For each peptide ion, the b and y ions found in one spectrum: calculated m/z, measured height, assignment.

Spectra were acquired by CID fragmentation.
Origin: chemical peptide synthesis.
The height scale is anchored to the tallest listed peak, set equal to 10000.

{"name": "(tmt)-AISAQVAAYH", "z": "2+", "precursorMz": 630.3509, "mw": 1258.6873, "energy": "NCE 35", "peakList": [[301.207, 1700, "b1"], [319.140, 3201, "y2"], [390.177, 1300, "y3"], [414.291, 600, "b2"], [461.214, 1400, "y4"], [501.323, 400, "b3"], [560.283, 500, "y5"], [572.361, 700, "b4"], [700.419, 3899, "b5"], [759.378, 200, "y7"], [799.488, 3201, "b6"], [846.410, 500, "y8"], [870.525, 4099, "b7"], [941.562, 10000, "b8"], [959.495, 300, "y9"], [1104.625, 8701, "b9"]]}

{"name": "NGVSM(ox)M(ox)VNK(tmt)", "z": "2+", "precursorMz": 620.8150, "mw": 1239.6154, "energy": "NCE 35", "peakList": [[271.140, 500, "b3"], [358.172, 300, "b4"], [376.276, 2800, "y1"], [442.233, 500, "y5++"], [485.749, 1801, "y6++"], [490.319, 2400, "y2"], [505.208, 800, "b5"], [535.283, 800, "y7++"], [563.794, 1600, "y8++"], [589.387, 10000, "y3"], [652.243, 400, "b6"], [736.422, 1200, "y4"], [751.311, 900, "b7"], [865.354, 500, "b8"], [883.458, 600, "y5"], [970.490, 1600, "y6"]]}

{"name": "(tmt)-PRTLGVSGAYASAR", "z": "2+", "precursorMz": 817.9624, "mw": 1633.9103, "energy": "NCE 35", "peakList": [[246.156, 500, "y2"], [327.223, 200, "b1"], [333.188, 500, "y3"], [348.177, 200, "y7++"], [391.693, 400, "y8++"], [404.225, 700, "y4"], [441.227, 3301, "y9++"], [469.738, 300, "y10++"], [470.793, 900, "b7++"], [483.324, 2100, "b2"], [499.303, 1300, "b8++"], [526.280, 900, "y11++"], [534.822, 7998, "b9++"], [567.289, 2100, "y5"], [576.804, 1000, "y12++"], [584.372, 1000, "b3"], [616.353, 6499, "b10++"], [638.326, 2000, "y6"], [651.872, 10000, "b11++"], [695.347, 9902, "y7"], [697.456, 2000, "b4"], [730.907, 8198, "b13++"], [754.477, 3401, "b5"], [782.379, 4299, "y8"], [853.546, 1600, "b6"], [881.448, 1801, "y9"], [938.469, 3101, "y10"], [940.578, 1200, "b7"], [997.599, 1500, "b8"], [1051.553, 5098, "y11"], [1068.636, 3999, "b9"], [1152.601, 5601, "y12"], [1231.700, 2000, "b10"], [1302.737, 3201, "b11"], [1308.702, 100, "y13"], [1389.769, 3000, "b12"], [1460.806, 6899, "b13"]]}

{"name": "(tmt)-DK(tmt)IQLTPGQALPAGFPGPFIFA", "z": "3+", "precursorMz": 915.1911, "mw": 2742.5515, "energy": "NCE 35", "peakList": [[579.368, 300, "b6++"], [720.435, 100, "b9++"], [748.403, 2300, "y7"], [755.953, 500, "b10++"], [812.495, 3999, "b11++"], [895.471, 200, "y8"], [896.540, 700, "b13++"], [925.051, 300, "b14++"], [952.493, 200, "y9"], [998.585, 10000, "b15++"], [1075.622, 500, "b17++"], [1120.583, 1100, "y11"], [1197.683, 500, "b19++"], [1254.782, 600, "b7"]]}

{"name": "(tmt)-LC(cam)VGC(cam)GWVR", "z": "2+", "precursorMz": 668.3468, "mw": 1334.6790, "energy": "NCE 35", "peakList": [[274.187, 469, "y2"], [343.254, 3750, "b1"], [367.674, 156, "y6++"], [460.267, 469, "y3"], [497.223, 312, "y8++"], [503.285, 7500, "b2"], [517.288, 1875, "y4"], [602.353, 4375, "b3"], [677.319, 938, "y5"], [734.340, 5625, "y6"], [819.405, 3125, "b5"], [833.409, 3750, "y7"], [876.427, 5469, "b6"], [993.439, 10000, "y8"], [1062.506, 5469, "b7"], [1161.575, 4531, "b8"]]}